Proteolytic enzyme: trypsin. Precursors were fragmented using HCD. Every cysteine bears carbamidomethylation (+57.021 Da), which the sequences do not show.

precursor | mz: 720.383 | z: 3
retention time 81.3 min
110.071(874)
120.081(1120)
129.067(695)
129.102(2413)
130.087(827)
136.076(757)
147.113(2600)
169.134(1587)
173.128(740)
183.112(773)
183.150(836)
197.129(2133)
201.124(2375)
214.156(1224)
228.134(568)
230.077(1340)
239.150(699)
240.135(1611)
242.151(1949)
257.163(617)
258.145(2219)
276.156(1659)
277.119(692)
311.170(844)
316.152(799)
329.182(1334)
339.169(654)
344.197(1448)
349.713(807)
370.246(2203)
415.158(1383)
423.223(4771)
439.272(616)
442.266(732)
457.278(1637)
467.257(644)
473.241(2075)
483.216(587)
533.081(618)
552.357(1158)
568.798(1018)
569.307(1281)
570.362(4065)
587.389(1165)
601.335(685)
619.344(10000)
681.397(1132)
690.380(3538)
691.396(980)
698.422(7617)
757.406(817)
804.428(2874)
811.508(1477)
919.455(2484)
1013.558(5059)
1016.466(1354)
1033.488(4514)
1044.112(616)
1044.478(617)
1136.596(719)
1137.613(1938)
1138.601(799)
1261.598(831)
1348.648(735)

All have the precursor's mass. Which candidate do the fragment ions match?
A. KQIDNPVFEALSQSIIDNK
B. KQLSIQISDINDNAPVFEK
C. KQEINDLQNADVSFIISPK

Best fit: B
Counting the matched b and y ions gives 3 for A, 18 for B and 2 for C.

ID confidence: 99%
Peak assignments:
120.08,b2-H2O 2+
129.10,y1-H2O
130.09,y1-NH3
147.11,y1
169.13,internal PV-CO
173.13,internal LS-CO
183.11,internal LS-H2O
197.13,internal PV
201.12,internal LS
214.16,internal QL-CO
228.13,internal IN
230.08,internal ND
239.15,b2-H2O
240.14,b2-NH3
242.15,internal QL
257.16,b2
258.15,y2-H2O
276.16,y2
277.12,internal FE
311.17,internal QLS-H2O
316.15,internal ISD
329.18,internal QLS
344.20,internal PVF
349.71,b6 2+
370.25,b3
415.16,internal NDNA
423.22,y3
439.27,b4-H2O
442.27,internal QLSI
457.28,b4
473.24,internal PVFE
552.36,b5-H2O
570.36,b5
601.34,y5-H2O
619.34,y5
681.40,b6-NH3
690.38,y6
698.42,b6
804.43,y7
811.51,b7
919.46,y8
1013.56,b9
1016.47,y9-NH3
1033.49,y9
1261.60,y11
1348.65,y12